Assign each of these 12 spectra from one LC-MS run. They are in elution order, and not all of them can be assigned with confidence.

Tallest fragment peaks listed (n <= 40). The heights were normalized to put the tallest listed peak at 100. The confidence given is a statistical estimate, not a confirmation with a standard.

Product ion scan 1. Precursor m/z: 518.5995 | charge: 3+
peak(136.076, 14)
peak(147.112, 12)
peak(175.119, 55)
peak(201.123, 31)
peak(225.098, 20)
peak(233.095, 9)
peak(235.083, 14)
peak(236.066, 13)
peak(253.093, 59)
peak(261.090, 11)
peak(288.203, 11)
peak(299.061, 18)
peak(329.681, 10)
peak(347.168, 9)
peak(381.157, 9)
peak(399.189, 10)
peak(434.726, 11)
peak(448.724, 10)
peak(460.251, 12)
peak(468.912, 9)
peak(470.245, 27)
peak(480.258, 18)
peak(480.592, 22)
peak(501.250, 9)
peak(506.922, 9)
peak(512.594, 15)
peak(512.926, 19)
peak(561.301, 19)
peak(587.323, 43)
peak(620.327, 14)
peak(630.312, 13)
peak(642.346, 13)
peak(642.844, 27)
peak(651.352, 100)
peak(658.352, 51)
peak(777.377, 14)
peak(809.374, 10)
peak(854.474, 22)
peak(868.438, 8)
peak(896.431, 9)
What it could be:
  N(deam)HQYRPVPTLGDR	98%
Chemical formula: C67H104N22O21
Protein match: Glycoprotein m6b (Gpm6b, A2AEG6)
Observed mass: 1552.777 Da
Matched peaks: {"136.08": "imm. Y", "175.12": "y1", "225.10": "a2", "235.08": "b2-H2O", "236.07": "b2-NH3", "253.09": "b2", "329.68": "y6²⁺", "347.17": "y3", "381.16": "b3", "399.19": "b6²⁺", "448.72": "b7²⁺", "460.25": "y4", "480.26": "y12³⁺", "480.59": "y12³⁺+i", "512.59": "precursor-H2O³⁺", "512.93": "precursor-NH3³⁺", "561.30": "y5", "587.32": "y10²⁺", "642.35": "y11-H2O²⁺", "642.84": "y11-NH3²⁺", "651.35": "y11²⁺", "658.35": "y6", "854.47": "y8", "868.44": "a7", "896.43": "b7"}

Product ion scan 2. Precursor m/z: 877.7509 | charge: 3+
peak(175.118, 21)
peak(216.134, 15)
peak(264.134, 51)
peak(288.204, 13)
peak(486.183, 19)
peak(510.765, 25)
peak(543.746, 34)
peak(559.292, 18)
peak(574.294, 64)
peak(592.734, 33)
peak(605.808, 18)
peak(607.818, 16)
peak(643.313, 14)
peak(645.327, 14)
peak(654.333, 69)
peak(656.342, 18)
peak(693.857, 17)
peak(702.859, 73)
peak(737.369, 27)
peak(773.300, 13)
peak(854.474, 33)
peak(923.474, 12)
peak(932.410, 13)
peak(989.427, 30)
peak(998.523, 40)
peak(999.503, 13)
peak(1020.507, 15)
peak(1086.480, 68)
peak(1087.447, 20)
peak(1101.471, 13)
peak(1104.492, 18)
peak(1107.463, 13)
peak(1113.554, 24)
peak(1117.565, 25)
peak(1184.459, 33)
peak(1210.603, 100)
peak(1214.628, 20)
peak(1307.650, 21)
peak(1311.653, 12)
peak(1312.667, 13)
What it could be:
  ARSSY(ph)GAPPSAPPPPPPPPPQGGSQR via the M+1 peak	50%
  ARSS(ph)YGAPPSAPPPPPPPPPQGGSQR via the M+1 peak	20%
  ARS(ph)SYGAPPSAPPPPPPPPPQGGSQR via the M+1 peak	20%
Localization is not certain.
Protein match: Transmembrane protein 121B (Tmem121b, Q99MX7)
Observed mass: 2630.231 Da (M+1 peak)
Matched peaks (first sequence): {"175.12": "y1", "510.77": "y10²⁺", "559.29": "y11²⁺", "607.82": "y12²⁺", "656.34": "y13²⁺", "773.30": "b7", "923.47": "y9", "1020.51": "y10", "1107.46": "b11-H2O", "1117.57": "y11", "1214.63": "y12"}

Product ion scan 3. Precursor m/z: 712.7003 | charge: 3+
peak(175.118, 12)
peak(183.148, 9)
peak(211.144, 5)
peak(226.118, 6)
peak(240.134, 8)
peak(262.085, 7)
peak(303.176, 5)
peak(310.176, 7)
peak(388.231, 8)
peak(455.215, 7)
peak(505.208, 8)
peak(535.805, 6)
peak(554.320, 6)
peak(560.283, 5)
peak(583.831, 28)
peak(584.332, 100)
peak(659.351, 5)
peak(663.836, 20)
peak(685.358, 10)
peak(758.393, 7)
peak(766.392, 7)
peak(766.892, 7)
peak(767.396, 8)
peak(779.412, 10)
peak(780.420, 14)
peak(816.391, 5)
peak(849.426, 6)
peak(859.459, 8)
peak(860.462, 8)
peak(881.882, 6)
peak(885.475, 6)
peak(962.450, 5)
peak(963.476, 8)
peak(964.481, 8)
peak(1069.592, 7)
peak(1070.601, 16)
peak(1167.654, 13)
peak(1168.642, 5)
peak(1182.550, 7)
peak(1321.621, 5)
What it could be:
  DRTQIALSPN(deam)NHEVHIYK	25%
  DRTQIALSPNN(deam)HEVHIYK	20%
Localization is not certain.
Observed mass: 2135.079 Da
Matched peaks (first sequence): {"310.18": "y2", "685.36": "b6", "885.48": "b8", "1321.62": "y11-NH3"}

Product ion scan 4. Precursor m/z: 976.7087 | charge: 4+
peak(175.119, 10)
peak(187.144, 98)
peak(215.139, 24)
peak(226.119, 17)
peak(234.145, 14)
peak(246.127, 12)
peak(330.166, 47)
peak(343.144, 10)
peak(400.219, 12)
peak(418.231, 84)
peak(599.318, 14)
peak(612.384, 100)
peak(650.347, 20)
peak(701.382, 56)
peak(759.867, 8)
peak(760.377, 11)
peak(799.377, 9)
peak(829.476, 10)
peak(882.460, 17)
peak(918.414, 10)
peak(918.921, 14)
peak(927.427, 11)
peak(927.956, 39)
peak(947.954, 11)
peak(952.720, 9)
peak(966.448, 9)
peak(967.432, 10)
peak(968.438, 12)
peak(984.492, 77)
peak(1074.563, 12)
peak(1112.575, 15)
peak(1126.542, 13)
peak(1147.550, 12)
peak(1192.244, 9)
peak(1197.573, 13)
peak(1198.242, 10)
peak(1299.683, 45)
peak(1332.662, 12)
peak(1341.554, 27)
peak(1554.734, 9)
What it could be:
  TIDLGAAAHYTGDKAS(ph)PDQNASTHTPQSSAKPSVPSSK via the M+1 peak	60%
  TIDLGAAAHYT(ph)GDKASPDQNASTHTPQSSAKPSVPSSK via the M+1 peak	10%
  TIDLGAAAHYTGDKASPDQN(deam)AS(ph)THTPQSSAKPSVPSSK	5%
  TIDLGAAAHYTGDKASPDQNAS(ph)THTPQSSAKPSVPSSK via the M+1 peak	5%
Observed mass: 3902.806 Da (M+1 peak)
Matched peaks (first sequence): {"187.14": "a2", "215.14": "b2", "226.12": "int PQ", "234.15": "y2", "330.17": "b3", "400.22": "y4-H2O", "418.23": "y4", "650.35": "y13²⁺", "701.38": "y7", "829.48": "y8", "947.95": "b19-H3PO4²⁺", "1074.56": "y11", "1299.68": "y13", "1554.73": "b16-H3PO4"}

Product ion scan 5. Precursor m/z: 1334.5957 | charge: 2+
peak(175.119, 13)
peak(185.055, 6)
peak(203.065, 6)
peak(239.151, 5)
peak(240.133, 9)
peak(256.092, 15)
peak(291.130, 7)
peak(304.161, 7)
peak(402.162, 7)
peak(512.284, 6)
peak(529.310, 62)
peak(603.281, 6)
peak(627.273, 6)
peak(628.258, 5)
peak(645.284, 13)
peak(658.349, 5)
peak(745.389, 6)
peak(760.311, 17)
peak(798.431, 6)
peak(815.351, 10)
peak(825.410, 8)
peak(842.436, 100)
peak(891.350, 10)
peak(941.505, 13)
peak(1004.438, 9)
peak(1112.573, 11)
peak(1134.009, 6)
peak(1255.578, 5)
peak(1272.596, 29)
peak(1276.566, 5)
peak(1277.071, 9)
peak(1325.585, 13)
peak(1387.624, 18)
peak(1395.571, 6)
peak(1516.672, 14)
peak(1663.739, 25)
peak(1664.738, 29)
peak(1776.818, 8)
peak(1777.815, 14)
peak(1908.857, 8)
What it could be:
  DSAQKDDMIFEDC(cam)GNVPSEPKER via the M+1 peak	99%
Chemical formula: C109H171N31O43S2
Protein match: Sodium/potassium-transporting ATPase subunit beta-1 (Atp1b1, P14094)
Observed mass: 2667.177 Da (M+1 peak)
Matched peaks: {"175.12": "y1", "185.06": "b2-H2O", "203.07": "b2", "256.09": "b3-H2O", "304.16": "y2", "402.16": "b4", "512.28": "y4-NH3", "529.31": "y4", "627.27": "b6-H2O", "628.26": "b6-NH3", "645.28": "b6", "658.35": "y5", "745.39": "y6", "760.31": "b7", "825.41": "y7-NH3", "842.44": "y7", "891.35": "b8", "941.51": "y8", "1004.44": "b9", "1112.57": "y10", "1255.58": "y11-NH3", "1272.60": "y11", "1276.57": "y22²⁺", "1277.07": "y22²⁺+i", "1325.59": "precursor-NH3²⁺", "1387.62": "y12", "1395.57": "b12", "1516.67": "y13", "1663.74": "y14", "1664.74": "y14+i", "1776.82": "y15", "1777.82": "y15+i"}

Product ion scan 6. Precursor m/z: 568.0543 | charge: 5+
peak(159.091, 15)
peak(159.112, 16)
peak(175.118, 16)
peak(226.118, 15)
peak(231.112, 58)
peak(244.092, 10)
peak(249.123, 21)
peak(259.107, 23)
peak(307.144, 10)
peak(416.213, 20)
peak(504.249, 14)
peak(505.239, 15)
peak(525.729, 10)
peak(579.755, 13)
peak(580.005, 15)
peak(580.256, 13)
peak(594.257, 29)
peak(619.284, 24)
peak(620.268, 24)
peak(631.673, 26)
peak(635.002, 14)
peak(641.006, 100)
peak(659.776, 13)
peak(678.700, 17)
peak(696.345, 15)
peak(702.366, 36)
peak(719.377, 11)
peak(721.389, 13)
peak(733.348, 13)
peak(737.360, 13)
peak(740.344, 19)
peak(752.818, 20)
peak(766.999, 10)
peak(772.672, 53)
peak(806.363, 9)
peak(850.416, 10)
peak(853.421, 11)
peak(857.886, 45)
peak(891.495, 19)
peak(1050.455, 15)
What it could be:
  EFGSVDDENKPIWMHAEEREEC(cam)K via the M+1 peak	85%
Chemical formula: C120H179N33O43S2
Protein match: Kinesin light chain 1 (Klc1, O88447)
Observed mass: 2835.235 Da (M+1 peak)
Matched peaks: {"159.09": "imm. W", "249.12": "a2", "259.11": "b2-H2O", "307.14": "y2", "525.73": "y8²⁺", "594.26": "y9²⁺", "659.78": "y10²⁺", "752.82": "y11²⁺", "772.67": "y18³⁺", "857.89": "y13²⁺", "1050.46": "y8"}

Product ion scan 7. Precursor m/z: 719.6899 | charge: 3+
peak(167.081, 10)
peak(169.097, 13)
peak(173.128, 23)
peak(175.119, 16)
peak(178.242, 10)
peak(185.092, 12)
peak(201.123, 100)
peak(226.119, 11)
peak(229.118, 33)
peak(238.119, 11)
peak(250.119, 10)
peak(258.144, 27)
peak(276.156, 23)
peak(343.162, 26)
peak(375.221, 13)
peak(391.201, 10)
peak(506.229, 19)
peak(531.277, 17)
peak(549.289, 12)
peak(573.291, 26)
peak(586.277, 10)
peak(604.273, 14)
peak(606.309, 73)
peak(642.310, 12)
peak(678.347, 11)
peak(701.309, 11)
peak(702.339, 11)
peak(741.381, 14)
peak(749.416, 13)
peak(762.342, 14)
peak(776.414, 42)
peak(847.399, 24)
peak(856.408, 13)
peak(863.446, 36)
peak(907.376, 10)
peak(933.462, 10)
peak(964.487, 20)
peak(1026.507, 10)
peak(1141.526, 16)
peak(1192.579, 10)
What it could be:
  DLNYLKDGNGTTSGIGSSVEK via the M+2 peak	70%
  DLNYLKDGN(deam)GTTSGIGSSVEK via the M+1 peak	25%
The 1 Da shift has two readings: isotope or deamidation.
Protein match: Sodium channel protein type 2 subunit alpha (Scn2a, B1AWN6)
Observed mass: 2156.048 Da (M+2 peak)
Matched peaks (first sequence): {"201.12": "a2", "229.12": "b2", "258.14": "y2-H2O", "276.16": "y2", "343.16": "b3", "375.22": "y3", "391.20": "int LNY", "506.23": "b4", "531.28": "y5-H2O", "549.29": "y5", "606.31": "y6", "776.41": "y8", "847.40": "b17²⁺", "863.45": "y9", "964.49": "y10"}

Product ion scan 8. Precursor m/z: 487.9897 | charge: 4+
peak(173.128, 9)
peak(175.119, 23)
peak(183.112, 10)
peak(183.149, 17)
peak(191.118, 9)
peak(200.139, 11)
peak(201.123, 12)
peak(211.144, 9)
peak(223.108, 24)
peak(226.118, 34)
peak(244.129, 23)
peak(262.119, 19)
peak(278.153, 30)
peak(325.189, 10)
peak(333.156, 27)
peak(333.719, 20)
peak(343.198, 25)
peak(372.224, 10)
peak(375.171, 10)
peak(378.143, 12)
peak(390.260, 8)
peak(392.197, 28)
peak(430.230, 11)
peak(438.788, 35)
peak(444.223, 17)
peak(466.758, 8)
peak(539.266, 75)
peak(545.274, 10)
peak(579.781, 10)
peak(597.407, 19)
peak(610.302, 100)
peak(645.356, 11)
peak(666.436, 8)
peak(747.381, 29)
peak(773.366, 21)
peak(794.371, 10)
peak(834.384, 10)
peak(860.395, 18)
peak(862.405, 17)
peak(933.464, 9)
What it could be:
  DKVSSKN(deam)SLESYAFNMK	90%
Chemical formula: C84H133N21O30S
Protein match: Heat shock cognate 71 kDa protein (Hspa8, P63017)
Observed mass: 1947.930 Da
Matched peaks: {"173.13": "int SL-CO", "183.11": "int SL-H2O", "201.12": "int SL", "226.12": "b2-H2O", "244.13": "b2", "262.12": "int FN", "278.15": "y2", "325.19": "b3-H2O", "333.16": "int AFN", "343.20": "b3", "375.17": "y3-NH3", "392.20": "y3", "430.23": "b4", "539.27": "y4", "545.27": "b10²⁺", "579.78": "b11-H2O²⁺", "610.30": "y5", "645.36": "b6", "773.37": "y6", "860.40": "y7"}

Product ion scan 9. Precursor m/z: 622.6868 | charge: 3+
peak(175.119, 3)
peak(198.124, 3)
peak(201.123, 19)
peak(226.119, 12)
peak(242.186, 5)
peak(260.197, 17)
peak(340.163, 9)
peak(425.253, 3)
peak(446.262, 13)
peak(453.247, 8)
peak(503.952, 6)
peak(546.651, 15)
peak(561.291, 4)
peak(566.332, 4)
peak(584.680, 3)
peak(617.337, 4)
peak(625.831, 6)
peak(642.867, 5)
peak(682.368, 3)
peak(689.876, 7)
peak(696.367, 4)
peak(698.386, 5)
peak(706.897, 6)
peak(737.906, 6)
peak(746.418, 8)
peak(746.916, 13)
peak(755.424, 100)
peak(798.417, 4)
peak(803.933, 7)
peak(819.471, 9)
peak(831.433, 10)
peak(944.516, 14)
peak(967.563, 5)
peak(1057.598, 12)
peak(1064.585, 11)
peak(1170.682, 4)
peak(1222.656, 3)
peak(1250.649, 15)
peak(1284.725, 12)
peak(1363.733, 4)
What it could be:
  DLKPQNLLINRN(deam)GELK	98%
Chemical formula: C81H140N24O26
Protein match: Cyclin-dependent kinase 5 (Cdk5, P49615)
Observed mass: 1865.039 Da
Matched peaks: {"198.12": "int PQ-CO", "201.12": "a2", "226.12": "int PQ", "242.19": "y2-H2O", "260.20": "y2", "340.16": "int PQN", "446.26": "y4", "453.25": "int PQNL", "503.95": "y13³⁺", "546.65": "y14³⁺", "561.29": "y5", "566.33": "b10-H2O²⁺", "642.87": "y11²⁺", "696.37": "b6", "698.39": "y12-NH3²⁺", "706.90": "y12²⁺", "746.42": "y13-H2O²⁺", "746.92": "y13-NH3²⁺", "755.42": "y13²⁺", "803.93": "b14²⁺", "819.47": "y14²⁺", "831.43": "y7", "944.52": "y8", "1057.60": "y9", "1170.68": "y10", "1284.73": "y11"}

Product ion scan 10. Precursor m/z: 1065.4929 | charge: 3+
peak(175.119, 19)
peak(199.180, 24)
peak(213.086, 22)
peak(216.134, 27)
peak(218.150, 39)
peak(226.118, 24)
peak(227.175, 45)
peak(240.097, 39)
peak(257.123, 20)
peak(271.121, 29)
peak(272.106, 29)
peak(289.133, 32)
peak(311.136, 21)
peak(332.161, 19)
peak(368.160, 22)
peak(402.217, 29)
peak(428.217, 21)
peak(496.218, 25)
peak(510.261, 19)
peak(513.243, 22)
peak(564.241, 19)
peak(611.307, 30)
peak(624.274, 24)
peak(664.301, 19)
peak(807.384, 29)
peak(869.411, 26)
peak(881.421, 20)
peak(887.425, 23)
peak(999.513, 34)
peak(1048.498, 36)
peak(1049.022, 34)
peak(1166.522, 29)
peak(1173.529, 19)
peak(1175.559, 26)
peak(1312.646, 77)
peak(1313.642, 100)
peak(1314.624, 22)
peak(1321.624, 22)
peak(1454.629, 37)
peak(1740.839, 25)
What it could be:
  C(cam)KLEEMGFKDTDPDSKPFSLQ(deam)ETYEAK	45%
  C(cam)KLEEMGFKDTDPDSKPFSLQETYEAK via the M+1 peak	25%
The 1 Da shift has two readings: isotope or deamidation.
Observed mass: 3193.457 Da
Matched peaks (first sequence): {"218.15": "y2", "271.12": "b2-H2O", "272.11": "b2-NH3", "289.13": "b2", "332.16": "int PFS", "402.22": "b3", "428.22": "int PDSK", "510.26": "y4", "513.24": "b4-H2O", "611.31": "y5", "1313.64": "y11", "1454.63": "b12", "1740.84": "y15"}

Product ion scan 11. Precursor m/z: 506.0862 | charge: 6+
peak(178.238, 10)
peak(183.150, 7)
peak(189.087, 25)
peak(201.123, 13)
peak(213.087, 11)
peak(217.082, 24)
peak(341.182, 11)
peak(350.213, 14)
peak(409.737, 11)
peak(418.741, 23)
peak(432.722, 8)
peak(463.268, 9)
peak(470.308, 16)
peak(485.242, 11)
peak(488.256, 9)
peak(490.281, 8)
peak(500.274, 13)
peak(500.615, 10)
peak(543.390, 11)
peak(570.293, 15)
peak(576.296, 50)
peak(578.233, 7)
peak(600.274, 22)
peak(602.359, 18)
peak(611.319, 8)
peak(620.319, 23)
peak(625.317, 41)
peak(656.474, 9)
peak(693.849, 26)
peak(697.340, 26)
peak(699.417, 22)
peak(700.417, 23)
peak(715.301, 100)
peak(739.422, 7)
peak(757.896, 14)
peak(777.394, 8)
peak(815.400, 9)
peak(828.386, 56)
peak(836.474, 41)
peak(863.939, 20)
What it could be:
  DRVNDDLISEFPDKFGSC(cam)VPHTTRPK via the M+1 peak	99%
Chemical formula: C131H204N38O43S
Protein match: Disks large homolog 1 (Dlg1, Q811D0)
Observed mass: 3030.474 Da (M+1 peak)
Matched peaks: {"189.09": "int SE-CO", "201.12": "int IS", "213.09": "int PD", "217.08": "int SE", "341.18": "int PDK", "409.74": "y7-H2O²⁺", "418.74": "y7²⁺", "485.24": "b4", "576.30": "y15³⁺", "600.27": "b5", "602.36": "y5", "620.32": "y11²⁺", "625.32": "y16³⁺", "693.85": "y12²⁺", "697.34": "y18³⁺", "715.30": "b6", "739.42": "y6", "757.90": "y13²⁺", "828.39": "b7", "836.47": "y7", "863.94": "y15²⁺"}

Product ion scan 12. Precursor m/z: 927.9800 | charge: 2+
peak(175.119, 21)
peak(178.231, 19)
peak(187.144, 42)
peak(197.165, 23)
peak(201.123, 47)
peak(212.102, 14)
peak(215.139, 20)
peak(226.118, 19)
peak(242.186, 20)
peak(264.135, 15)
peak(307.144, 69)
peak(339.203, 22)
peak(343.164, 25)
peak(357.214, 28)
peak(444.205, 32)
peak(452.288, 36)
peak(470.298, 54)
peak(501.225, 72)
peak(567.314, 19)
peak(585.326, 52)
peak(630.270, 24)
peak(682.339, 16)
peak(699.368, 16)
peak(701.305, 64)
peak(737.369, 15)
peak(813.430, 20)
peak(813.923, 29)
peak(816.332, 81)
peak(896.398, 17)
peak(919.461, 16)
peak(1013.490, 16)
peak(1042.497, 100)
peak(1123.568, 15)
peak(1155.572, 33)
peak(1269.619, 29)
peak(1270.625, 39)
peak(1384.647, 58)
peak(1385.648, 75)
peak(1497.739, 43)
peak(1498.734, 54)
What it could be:
  DLKLDNILLDAEGHC(cam)K via the M+1 peak	99%
Chemical formula: C79H132N22O27S
Protein match: Protein kinase C epsilon type (Prkce, P16054)
Observed mass: 1853.945 Da (M+1 peak)
Matched peaks: {"201.12": "a2", "242.19": "int LK", "307.14": "y2", "339.20": "b3-H2O", "343.16": "int LDN", "357.21": "b3", "444.21": "y3", "452.29": "b4-H2O", "470.30": "b4", "501.23": "y4", "567.31": "b5-H2O", "585.33": "b5", "630.27": "y5", "682.34": "b6-NH3", "699.37": "b6", "701.31": "y6", "816.33": "y7", "1042.50": "y9", "1269.62": "y11", "1270.63": "y11+i", "1384.65": "y12", "1385.65": "y12+i", "1497.74": "y13", "1498.73": "y13+i"}

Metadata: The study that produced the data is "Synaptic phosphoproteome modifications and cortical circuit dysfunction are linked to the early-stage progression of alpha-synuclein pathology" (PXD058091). Sample origin: Mus musculus. Sample conditions: strain: C57; material: sensorimotor cortex homogenate; treatment: alpha-synuclein preformed fibrils; time: 3 months post-injection; extract: phosphopeptide enrichment (PolyMAC). The digest was prepared with trypsin. Note that the data were acquired on Orbitrap Fusion Lumos with HCD fragmentation.